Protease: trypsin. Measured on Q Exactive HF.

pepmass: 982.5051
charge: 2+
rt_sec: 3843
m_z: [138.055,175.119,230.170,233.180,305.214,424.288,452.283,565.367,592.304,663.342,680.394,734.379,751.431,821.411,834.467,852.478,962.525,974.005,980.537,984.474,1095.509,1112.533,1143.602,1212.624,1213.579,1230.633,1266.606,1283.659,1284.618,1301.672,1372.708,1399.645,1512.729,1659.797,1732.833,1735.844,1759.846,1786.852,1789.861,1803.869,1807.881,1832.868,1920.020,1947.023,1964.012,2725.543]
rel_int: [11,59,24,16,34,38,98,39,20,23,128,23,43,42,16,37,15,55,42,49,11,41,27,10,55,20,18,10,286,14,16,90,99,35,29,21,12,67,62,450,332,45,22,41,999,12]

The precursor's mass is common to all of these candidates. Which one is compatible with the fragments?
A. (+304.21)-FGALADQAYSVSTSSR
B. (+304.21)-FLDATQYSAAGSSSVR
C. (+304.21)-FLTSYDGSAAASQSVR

B
Matched b and y ions by option: 4 for A, 21 for B and 6 for C.

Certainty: high, 99%
Peak assignments:
- precursor, 1964.012
- y13, 1284.618
- b3, 680.394
- y15, 1512.729
- b1, 452.283
- y14, 1399.645
- y1, 175.119
- y12, 1213.579
- y10, 984.474
- b4, 751.431
- b6, 980.537
- y9, 821.411
- y11, 1112.533
- b2, 565.367
- a1, 424.288
- b5, 852.478
- whole tag, 305.214
- b7, 1143.602
- y7, 663.342
- y8, 734.379
- y6, 592.304
- b8, 1230.633
- y13-H2O, 1266.606
- b10, 1372.708
- b5-H2O, 834.467
- b6-H2O, 962.525
- b9, 1301.672
- y11-NH3, 1095.509
- b8-H2O, 1212.624
- b9-H2O, 1283.659